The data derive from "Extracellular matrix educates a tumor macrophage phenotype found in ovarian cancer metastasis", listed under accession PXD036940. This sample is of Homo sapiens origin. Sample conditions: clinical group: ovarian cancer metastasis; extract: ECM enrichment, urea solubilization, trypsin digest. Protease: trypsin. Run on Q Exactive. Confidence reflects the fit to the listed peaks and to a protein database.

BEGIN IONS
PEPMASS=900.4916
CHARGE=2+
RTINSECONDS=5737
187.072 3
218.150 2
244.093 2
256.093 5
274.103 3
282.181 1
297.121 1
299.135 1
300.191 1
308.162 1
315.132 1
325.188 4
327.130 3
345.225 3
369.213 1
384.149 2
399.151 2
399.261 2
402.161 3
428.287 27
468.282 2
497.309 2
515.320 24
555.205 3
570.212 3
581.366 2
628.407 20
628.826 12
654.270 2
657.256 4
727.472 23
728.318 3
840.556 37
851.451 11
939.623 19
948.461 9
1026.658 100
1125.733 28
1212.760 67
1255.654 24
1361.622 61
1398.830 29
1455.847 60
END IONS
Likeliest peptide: GESAGGESVSVLVLSPLAK
Probability: 99%
Lower-ranked matches: none found
PTMs: none | Theoretical neutral mass: 1798.9676 Da | Share of listed intensity explained: 76% | Bonds covered: 14 of 18 | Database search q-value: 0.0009 | From protein: Liver carboxylesterase 1 (CES1, P23141) | Protein positions: 219-237 | Organism: Homo sapiens | Specificity: one end was not made by the enzyme
Identified fragments: b2 187.072, y2 218.150, internal GGE 244.093, b3-H2O 256.093, b3 274.103, internal PLA 282.181, internal SVL 300.191, internal AGGE 315.132, b4-H2O 327.130, internal SPLA 369.213, b5-H2O 384.149, internal VSVL 399.261, b5 402.161, y4 428.287, y5-H2O 497.309, y5 515.320, b7-H2O 570.212, y6 628.407, y7 727.472, y8 840.556, y9 939.623, y10 1026.658, y11 1125.733, y12 1212.760, y14 1398.830, y15 1455.847